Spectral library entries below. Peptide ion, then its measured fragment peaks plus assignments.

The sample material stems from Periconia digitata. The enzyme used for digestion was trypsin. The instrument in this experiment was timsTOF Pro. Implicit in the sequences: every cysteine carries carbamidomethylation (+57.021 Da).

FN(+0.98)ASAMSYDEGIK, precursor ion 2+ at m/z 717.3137
- 217.10 (6)
- 274.09 (11)
- 371.15 (9)
- 385.15 (7)
- 387.24 (6)
- 394.17 (9)
- 403.16 (20) b4-H2O
- 421.17 (8) b4
- 437.18 (5)
- 449.16 (4)
- 452.73 (18)
- 464.21 (5)
- 470.25 (7)
- 474.23 (7)
- 485.14 (8)
- 486.27 (8)
- 493.20 (7)
- 500.23 (8)
- 536.20 (8)
- 556.27 (11)
- 572.29 (5)
- 578.23 (6)
- 586.77 (9)
- 595.25 (18)
- 605.23 (10) b6-H2O
- 624.24 (8)
- 627.32 (4)
- 631.80 (9)
- 637.25 (11)
- 647.28 (7)
- 647.77 (17)
- 657.37 (8)
- 666.26 (11)
- 703.30 (5)
- 707.88 (7)
- 708.31 (9) precursor-H2O²⁺
- 724.34 (21) y6
- 803.39 (12)
- 811.37 (100) y7
- 813.39 (12)
- 819.35 (12)
- 830.41 (6)
- 873.49 (4)
- 889.39 (12)
- 893.48 (6)
- 897.46 (7)
- 903.46 (5)
- 923.51 (6)
- 931.43 (6)
- 942.44 (6) y8
- 964.46 (16)
- 1013.45 (53) y9
- 1020.42 (9)
- 1061.46 (9)
- 1090.59 (5)
- 1100.48 (30) y10
- 1117.40 (6) b10
- 1135.53 (7)
- 1146.64 (7)
- 1161.57 (7)
- 1171.52 (33) y11
- 1204.68 (10)
- 1286.55 (4) y12
- 1432.73 (50)
Certainty: 0.98

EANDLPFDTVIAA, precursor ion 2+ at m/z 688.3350
- 315.12 (6) b3
- 346.14 (5)
- 360.15 (23)
- 430.15 (38) b4
- 443.19 (12)
- 455.18 (8)
- 497.26 (20)
- 498.22 (6)
- 515.24 (20) a5
- 525.22 (60) b5-H2O
- 528.74 (12)
- 530.27 (14)
- 542.26 (29)
- 543.25 (16) b5
- 556.27 (11)
- 560.27 (36) PFDTV internal
- 562.25 (9)
- 591.28 (10)
- 599.79 (13)
- 663.30 (9)
- 671.30 (10)
- 673.35 (6) PFDTVI internal
- 674.22 (13)
- 683.11 (13)
- 706.32 (10)
- 716.40 (12)
- 726.38 (11)
- 746.39 (12)
- 769.34 (5)
- 783.41 (11)
- 787.36 (9) b7
- 815.42 (11) y8-H2O
- 817.45 (9)
- 833.42 (33)
- 839.36 (10)
- 857.43 (13)
- 883.45 (8)
- 886.34 (5)
- 901.47 (8)
- 902.39 (20) b8
- 923.40 (13)
- 928.53 (9) y9-H2O
- 941.38 (5)
- 948.40 (8)
- 960.51 (9)
- 968.41 (15)
- 986.42 (19) b9-NH3
- 990.43 (5)
- 1003.44 (48) b9
- 1005.43 (8)
- 1061.47 (5)
- 1066.50 (18)
- 1079.52 (8)
- 1084.50 (100) b10-H2O
- 1087.52 (12)
- 1102.50 (19) b10
- 1103.50 (50)
- 1110.69 (7)
- 1167.50 (10)
- 1205.61 (6)
- 1215.62 (33)
- 1216.59 (15)
- 1274.52 (6)
- 1356.58 (31)
Certainty: 0.99